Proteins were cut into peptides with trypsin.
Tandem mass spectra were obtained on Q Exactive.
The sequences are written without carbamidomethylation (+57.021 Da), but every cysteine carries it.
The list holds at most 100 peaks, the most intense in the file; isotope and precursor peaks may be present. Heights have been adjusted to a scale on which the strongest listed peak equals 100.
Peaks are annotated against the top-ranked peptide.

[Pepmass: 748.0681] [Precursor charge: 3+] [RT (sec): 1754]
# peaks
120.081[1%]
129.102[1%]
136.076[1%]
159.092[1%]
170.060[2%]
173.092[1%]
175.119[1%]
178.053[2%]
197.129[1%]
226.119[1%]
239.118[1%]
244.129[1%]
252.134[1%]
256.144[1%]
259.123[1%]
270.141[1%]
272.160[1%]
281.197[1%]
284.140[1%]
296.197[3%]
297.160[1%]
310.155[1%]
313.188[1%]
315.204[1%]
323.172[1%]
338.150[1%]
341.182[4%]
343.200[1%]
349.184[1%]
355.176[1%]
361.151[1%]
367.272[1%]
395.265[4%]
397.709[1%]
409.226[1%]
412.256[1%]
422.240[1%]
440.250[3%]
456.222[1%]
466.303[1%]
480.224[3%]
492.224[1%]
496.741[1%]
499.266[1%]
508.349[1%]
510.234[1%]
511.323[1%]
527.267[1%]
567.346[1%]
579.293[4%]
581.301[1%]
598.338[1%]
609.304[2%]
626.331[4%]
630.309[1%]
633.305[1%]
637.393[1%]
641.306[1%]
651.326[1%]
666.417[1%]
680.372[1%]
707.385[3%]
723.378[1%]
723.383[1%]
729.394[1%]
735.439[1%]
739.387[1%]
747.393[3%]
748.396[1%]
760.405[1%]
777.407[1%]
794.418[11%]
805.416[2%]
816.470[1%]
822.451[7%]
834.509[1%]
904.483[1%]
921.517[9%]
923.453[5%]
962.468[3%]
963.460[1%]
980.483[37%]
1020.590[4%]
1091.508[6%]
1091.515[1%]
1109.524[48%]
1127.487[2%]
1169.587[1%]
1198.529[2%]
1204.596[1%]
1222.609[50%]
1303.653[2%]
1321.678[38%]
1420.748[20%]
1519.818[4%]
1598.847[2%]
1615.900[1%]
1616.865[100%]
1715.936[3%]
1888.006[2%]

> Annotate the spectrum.
175.119: y1, 349.184: y3, 480.224: y4, 579.293: y5, 707.385: y6, 794.418: y7, 397.709: y7++, 923.453: y8, 980.483: y9, 1109.524: y10, 1222.609: y11, 1321.678: y12, 1420.748: y13, 1519.818: y14, 760.405: y14++, 1616.865: y15, 1715.936: y16, 1888.006: y18, 284.140: b2, 355.176: b3, 456.222: b4, 626.331: b6, 723.383: b7, 822.451: b8, 921.517: b9, 1020.590: b10, 962.468: y9-H2O, 963.460: y9-NH3, 1091.508: y10-H2O, 1204.596: y11-H2O, 1598.847: y15-H2O, 256.144: a2, 598.338: a6, 173.092: internal AT, 197.129: internal VP, 226.119: internal ATA-H2O, 244.129: internal ATA, 272.160: internal TAV, 296.197: internal VPV, 315.204: internal SKV, 341.182: internal PATA, 343.200: internal ATAV, 395.265: internal VPVV, 440.250: internal PATAV, 508.349: internal PVVVI, 637.393: internal PVVVIE, 159.092: imm. W

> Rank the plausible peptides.
1. WPATAVPVVVIEGESKVMSSR, very high

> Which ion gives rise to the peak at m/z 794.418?
You are looking at y7 at m/z 794.418, which corresponds to the last 7 residues (SKVMSSR), charge 1+.